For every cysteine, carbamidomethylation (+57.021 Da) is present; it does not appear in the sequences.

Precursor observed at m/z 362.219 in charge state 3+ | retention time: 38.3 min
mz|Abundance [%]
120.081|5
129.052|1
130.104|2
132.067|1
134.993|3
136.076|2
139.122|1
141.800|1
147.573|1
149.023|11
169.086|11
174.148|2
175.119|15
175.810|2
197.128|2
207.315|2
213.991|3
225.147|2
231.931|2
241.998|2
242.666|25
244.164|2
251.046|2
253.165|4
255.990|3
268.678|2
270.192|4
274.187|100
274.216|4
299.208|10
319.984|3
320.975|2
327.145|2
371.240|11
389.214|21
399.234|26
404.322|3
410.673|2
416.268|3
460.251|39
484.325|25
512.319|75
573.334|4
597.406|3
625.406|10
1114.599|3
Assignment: LREIIADVR
ID confidence: confident, 99%
Next best: nothing close
Modified residues: none; Calculated mass: 1083.6400 Da; Intensity explained: 73%; Cleavages seen: 7 of 8; Protein match: Kinase D-interacting substrate of 220 kDa (KIDINS220, Q9ULH0); Protein positions: 1058-1066; Organism: Homo sapiens; Neutral mass: 1083.635 Da
Assignments:
175.12  y1
253.17  b2-NH3
270.19  b2
274.19  y2
371.24  a3
389.21  y3
399.23  b3
460.25  y4
484.33  a4
512.32  b4
573.33  y5
597.41  a5
625.41  b5

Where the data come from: This sample is of Homo sapiens origin. Enzyme: trypsin. Fragmentation was carried out by HCD.